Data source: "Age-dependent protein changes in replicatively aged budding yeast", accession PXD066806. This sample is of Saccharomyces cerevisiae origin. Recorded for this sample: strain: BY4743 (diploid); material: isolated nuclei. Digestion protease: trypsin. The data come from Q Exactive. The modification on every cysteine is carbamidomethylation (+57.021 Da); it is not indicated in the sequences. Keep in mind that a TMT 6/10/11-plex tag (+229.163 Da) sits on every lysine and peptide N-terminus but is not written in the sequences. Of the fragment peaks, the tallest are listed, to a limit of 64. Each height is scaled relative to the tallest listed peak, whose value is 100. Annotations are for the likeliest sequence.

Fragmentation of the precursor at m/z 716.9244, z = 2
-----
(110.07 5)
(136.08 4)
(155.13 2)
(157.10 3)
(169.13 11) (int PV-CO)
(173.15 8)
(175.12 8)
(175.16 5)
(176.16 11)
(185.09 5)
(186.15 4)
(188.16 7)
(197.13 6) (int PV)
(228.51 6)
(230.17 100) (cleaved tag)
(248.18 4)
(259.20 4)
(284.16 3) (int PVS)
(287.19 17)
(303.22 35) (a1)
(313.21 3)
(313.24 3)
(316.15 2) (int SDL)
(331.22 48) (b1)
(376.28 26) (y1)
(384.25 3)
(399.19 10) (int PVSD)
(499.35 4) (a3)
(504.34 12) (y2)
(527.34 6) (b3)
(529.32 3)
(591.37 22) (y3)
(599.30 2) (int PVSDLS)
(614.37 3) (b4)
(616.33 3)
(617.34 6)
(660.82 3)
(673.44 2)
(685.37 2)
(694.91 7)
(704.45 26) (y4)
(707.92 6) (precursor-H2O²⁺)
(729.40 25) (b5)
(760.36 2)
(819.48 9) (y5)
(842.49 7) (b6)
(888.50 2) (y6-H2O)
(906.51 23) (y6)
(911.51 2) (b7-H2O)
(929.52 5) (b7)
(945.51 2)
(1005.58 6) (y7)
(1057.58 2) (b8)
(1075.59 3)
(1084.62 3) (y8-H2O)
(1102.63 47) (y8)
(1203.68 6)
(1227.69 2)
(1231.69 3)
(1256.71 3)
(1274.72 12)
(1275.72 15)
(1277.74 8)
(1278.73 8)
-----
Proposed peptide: TPVSDLSQK
Probability: 99%
Could also be: nothing close
Elemental formula: C57[13C]8H111N13[15N]2O20 | Mass error: +0.2 ppm | Explained intensity: 70% | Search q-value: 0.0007 | Precursor neutral mass: 1431.834 Da | Cleavage: one end was not made by the enzyme